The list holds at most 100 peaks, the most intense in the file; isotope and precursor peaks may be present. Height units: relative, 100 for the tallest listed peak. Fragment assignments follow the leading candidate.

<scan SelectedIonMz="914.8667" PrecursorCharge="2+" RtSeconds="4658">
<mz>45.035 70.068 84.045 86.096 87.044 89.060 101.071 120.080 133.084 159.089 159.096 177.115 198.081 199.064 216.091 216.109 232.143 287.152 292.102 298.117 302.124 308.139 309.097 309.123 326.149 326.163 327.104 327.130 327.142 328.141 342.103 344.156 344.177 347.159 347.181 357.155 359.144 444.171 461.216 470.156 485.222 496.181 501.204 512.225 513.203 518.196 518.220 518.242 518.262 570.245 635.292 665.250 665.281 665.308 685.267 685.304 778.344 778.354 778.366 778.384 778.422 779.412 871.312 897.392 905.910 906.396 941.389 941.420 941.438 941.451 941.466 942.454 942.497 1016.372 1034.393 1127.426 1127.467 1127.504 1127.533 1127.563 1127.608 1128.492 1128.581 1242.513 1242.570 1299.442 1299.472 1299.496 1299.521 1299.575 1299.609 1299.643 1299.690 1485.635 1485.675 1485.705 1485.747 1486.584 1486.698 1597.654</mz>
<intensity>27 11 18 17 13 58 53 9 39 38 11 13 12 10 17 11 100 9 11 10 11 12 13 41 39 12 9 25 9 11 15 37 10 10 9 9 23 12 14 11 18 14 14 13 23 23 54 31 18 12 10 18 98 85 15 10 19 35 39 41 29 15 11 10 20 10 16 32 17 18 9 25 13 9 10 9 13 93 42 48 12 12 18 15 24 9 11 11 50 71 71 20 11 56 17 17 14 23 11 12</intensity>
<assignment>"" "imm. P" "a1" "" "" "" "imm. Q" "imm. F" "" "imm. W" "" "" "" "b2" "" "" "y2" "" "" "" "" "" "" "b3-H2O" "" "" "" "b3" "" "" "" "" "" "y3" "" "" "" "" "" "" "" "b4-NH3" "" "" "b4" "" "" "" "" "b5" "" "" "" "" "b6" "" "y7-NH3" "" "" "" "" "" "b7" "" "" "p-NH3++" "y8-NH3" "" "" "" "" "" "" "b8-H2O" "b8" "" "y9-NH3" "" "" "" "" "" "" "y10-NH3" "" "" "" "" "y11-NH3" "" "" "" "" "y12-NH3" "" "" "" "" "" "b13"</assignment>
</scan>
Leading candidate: (pyro)-QSQWGDWYM(ox)FGPDGR
Estimated confidence: very high, 98%
Modified residues: cyclisation to pyroglutamate on the N-terminus and oxidation on M9
Chemical formula: C83H105N21O25S
Precursor error: -6.7 ppm
Matched intensity: 26%
Bonds covered: 9 of 14
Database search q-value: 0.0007
Observed mass: 1827.719 Da

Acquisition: Cells removed by repeated centrifugation and 0.45 µm filtration; vesicles pelleted by ultracentrifugation. Pellets lysed by pressure in n-propanol/ammonium bicarbonate; pressure-cycling trypsin digestion; C18 nano-LC 180 min gradient, TripleTOF 5600 data-dependent MS/MS. Recorded for this sample: organism: Lactobacillus reuteri; strain: ATCC 23272; material: cell pellet; time: 60 h growth; medium: MRS broth, anaerobic. For digestion, trypsin was used. Data were collected on TripleTOF 5600.